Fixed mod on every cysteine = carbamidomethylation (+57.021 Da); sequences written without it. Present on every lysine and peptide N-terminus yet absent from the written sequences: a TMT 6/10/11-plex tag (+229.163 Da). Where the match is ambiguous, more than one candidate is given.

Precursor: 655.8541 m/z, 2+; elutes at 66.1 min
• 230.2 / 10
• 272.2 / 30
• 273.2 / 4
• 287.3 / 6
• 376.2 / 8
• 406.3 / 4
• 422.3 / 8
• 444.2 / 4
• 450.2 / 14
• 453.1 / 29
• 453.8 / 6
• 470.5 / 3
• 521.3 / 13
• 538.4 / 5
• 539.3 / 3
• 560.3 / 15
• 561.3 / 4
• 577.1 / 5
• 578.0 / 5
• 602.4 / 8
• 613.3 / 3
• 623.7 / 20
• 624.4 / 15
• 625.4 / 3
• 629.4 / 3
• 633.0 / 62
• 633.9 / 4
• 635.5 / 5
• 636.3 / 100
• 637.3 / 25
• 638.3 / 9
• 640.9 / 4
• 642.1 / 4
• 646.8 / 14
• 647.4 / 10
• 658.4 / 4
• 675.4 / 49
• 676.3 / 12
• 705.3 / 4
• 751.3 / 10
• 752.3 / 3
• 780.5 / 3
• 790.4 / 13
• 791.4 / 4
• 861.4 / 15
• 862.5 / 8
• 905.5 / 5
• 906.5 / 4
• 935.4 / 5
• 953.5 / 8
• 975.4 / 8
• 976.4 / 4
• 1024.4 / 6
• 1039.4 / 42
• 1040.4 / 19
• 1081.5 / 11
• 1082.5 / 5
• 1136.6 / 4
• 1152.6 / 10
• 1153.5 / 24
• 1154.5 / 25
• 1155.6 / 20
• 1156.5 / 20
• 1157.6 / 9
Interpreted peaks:
376.2  y1 +K
560.3  y3 +PS
675.4  y4 +S[+27.9949]
790.4  y5 +D
861.4  y6 +A
1024.4  y7 +Y
287.3  b1 +G
450.2  b2 +Y
521.3  b3 +A
636.3  b4 +D
751.3  b5 +S[+27.9949]
935.4  b7 +PS
658.4  y4-17
422.3  a2 or y6-18^2
646.8  p-18^2
561.3  y3 isotope
637.3  b4 isotope
676.3  y4 isotope
752.3  b5 isotope
791.4  y5 isotope
862.5  y6 isotope
Plausible peptides: {"GYADS[+27.9949]PSK": "probable, 90%"}
PTMs: formylation on S5
Elemental formula: C52[13C]8H93N11[15N]2O19
Calculated monoisotopic mass: 1309.6920 Da
Precursor mass error: +1.3 ppm
Bond coverage: 6 of 7
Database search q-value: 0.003
Protein match: Adenylyl cyclase-associated protein 1 (CAP1, Q01518)
Protein positions: 30-37
Precursor neutral mass: 1309.694 Da

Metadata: The sample was prepared from Homo sapiens. Experimental condition: strain: OCI-AML3; material: cells. For digestion, trypsin was used. Note that fragmentation was by CID. MS2 resolution: low (0.5 m/z tolerance).